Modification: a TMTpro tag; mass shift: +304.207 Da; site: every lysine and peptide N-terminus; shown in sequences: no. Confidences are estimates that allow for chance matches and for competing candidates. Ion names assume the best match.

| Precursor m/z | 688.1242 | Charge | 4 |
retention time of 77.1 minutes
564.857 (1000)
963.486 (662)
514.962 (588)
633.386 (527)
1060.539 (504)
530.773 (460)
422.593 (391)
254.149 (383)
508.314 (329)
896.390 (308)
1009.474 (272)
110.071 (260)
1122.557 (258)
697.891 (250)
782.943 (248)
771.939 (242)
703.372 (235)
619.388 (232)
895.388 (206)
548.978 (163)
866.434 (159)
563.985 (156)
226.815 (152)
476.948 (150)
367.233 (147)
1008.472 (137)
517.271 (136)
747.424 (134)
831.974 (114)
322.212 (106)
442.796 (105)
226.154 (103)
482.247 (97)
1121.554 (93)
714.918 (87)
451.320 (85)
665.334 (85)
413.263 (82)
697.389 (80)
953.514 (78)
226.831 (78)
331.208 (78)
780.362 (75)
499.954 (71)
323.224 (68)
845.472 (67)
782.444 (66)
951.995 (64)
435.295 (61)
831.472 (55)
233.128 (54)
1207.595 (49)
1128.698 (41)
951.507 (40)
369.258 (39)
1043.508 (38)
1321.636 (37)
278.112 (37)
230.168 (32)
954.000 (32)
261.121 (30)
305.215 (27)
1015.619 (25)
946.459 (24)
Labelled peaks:
110.071,H immonium
233.128,int(PY-CO)
261.121,int(PY)
278.112,int(YN)
305.215,intact tag
331.208,y3
369.258,b1++
422.593,b5+++
442.796,b2++
476.948,b6+++
482.247,y9++
508.314,b3++
514.962,b7+++
517.271,y5
530.773,y10++
563.985,b8+++
564.857,b4++
633.386,b5++
703.372,y7
714.918,b6++
771.939,b7++
845.472,b8++
866.434,y8
946.459,y9-NH3
963.486,y9
1015.619,b3
1043.508,y10-NH3
1060.539,y10
1128.698,b4
Call: KFMLHYNFPPYSVGEVGR (0.99)
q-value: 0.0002
Taxon: Bdellovibrio bacteriovorus
Order taken from the database: S12-V13, G14-E15, V16-R18

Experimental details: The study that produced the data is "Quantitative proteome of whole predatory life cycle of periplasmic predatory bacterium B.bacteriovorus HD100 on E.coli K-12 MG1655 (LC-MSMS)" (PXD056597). The biological material was derived from Bdellovibrio bacteriovorus HD100. Conditions of this sample: strain: HD100 and K-12 MG1655; material: cell pellet; genotype: wild type; medium: Ca/HEPES buffer. The protein sample was treated with trypsin for digestion. Spectra from Orbitrap Fusion Lumos.